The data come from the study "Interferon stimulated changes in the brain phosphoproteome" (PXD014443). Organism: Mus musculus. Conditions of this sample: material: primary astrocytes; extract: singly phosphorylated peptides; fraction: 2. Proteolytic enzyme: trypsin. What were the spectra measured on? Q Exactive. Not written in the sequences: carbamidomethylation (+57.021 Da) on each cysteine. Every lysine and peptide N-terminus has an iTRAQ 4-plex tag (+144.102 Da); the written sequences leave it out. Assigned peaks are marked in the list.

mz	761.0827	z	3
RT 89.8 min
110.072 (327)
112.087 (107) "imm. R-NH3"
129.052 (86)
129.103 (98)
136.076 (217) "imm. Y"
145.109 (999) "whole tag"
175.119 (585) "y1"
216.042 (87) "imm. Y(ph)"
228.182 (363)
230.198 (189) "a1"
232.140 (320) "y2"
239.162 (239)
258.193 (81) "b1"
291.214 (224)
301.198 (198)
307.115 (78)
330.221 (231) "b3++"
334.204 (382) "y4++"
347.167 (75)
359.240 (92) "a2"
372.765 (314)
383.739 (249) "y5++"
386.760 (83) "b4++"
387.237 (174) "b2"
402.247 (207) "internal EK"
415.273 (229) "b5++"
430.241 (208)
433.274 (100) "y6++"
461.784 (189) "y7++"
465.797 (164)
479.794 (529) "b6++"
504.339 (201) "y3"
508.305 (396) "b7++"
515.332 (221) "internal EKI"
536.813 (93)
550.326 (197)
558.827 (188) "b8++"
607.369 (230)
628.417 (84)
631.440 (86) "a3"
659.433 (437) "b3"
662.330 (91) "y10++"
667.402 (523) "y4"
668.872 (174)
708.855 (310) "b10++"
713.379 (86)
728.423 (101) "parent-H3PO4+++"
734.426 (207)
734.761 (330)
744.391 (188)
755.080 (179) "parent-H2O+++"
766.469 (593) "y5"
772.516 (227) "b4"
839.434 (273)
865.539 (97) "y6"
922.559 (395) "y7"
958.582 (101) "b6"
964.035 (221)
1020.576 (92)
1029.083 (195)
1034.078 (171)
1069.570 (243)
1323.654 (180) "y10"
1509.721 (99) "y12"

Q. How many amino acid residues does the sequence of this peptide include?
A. Number of residues: 16.

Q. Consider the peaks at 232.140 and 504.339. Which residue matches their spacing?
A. The residue matching the gap of 272.199 is lysine (K) with an iTRAQ 4-plex tag, residue mass 272.197.

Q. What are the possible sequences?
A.
- IEKIGEGTY(+79.97)GVVYKGR: probable, 95%

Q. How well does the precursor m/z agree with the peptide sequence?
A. Against the calculated m/z of 761.0821, the error is +0.8 ppm.

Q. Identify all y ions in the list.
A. y1, y2, y3, y4, y5, y6, y7, y10 and y12.

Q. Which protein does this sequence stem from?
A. Cyclin-dependent kinase 1 (Cdk1, P11440), residues 7 to 22.